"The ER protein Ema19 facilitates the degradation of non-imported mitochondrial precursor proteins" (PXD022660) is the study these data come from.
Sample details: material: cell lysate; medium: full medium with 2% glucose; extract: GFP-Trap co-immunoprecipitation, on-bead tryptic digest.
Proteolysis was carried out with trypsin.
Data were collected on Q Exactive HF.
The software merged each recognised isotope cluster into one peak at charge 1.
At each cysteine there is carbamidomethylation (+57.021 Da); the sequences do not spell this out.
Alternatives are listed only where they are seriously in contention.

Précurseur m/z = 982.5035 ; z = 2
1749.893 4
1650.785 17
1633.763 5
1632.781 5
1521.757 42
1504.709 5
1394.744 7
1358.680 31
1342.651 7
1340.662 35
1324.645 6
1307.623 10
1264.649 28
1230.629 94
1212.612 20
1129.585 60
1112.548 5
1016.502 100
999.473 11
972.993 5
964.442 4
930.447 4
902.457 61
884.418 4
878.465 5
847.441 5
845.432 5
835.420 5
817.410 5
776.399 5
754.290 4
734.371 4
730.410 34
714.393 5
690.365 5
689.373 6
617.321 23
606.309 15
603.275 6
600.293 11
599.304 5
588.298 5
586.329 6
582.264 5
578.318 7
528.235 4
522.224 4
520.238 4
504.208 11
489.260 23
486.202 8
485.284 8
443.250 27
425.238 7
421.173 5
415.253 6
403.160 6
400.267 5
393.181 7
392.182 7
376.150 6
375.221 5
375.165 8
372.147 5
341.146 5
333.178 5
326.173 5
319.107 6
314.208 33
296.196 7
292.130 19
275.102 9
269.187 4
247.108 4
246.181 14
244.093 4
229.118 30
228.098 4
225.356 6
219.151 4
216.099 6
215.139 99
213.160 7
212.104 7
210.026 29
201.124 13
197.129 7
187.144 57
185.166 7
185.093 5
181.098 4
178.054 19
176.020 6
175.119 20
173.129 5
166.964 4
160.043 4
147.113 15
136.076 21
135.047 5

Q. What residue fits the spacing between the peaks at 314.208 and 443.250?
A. For a gap of 129.042, the match is glutamate (E), with residue mass 129.043.

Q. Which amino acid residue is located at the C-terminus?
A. Lysine [K].

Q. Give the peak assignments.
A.
y1 +K: 147.11
y2 +V: 246.18
y3 +E: 375.22
y4 +N: 489.26
y5 +Q: 617.32
y6 +L: 730.41
y7 +D: 845.43
y8 +G: 902.46
y9 +N: 1016.50
y10 +L: 1129.59
y11 +T: 1230.63
y12 +Q: 1358.68
y13 +Y: 1521.76
y14 +E: 1650.79
b2 +TL: 215.14
b3 +V: 314.21
b4 +E: 443.25
b5 +Y: 606.31
b6 +Q: 734.37
b7 +T: 835.42
y5-NH3: 600.29
y9-NH3: 999.47
y10-NH3: 1112.55
y11-H2O: 1212.61
y12-H2O: 1340.66
y13-NH3: 1504.71
y14-H2O: 1632.78
y14-NH3: 1633.76
b2-H2O: 197.13
b3-H2O: 296.20
b4-H2O: 425.24
b5-H2O: 588.30
b7-H2O: 817.41
a2: 187.14
a4: 415.25
a5: 578.32
internal-LV-CO: 185.17
internal-VE-CO: 201.12
internal-LV: 213.16
internal-NE-CO: 216.10
internal-VE: 229.12
internal-NE: 244.09
internal-YQ: 292.13
internal-VEY: 392.18
internal-EYQ-H2O: 403.16
internal-EYQ: 421.17
internal-VEYQ: 520.24
imm Y: 136.08

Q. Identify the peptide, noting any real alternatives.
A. TLVEYQTLNGDLQNEVK
Est. probability: 0.99